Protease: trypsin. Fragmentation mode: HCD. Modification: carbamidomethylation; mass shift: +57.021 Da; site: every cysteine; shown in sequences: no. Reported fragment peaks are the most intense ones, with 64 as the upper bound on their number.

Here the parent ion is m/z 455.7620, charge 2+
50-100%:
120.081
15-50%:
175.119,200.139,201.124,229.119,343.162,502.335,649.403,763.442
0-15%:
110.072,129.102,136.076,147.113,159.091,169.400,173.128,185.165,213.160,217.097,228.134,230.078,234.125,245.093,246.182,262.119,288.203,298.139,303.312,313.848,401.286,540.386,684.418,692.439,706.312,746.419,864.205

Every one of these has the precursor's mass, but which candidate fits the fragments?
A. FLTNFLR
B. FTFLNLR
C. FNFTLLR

Select C (FNFTLLR).

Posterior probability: 99%
Ion assignments: 120.081 immonium F; 649.403 y5; 502.335 y4; 175.119 y1; 763.442 y6; 262.119 b2; 401.286 y3; 288.203 y2; 245.093 b2-NH3; 234.125 a2; 746.419 y6-NH3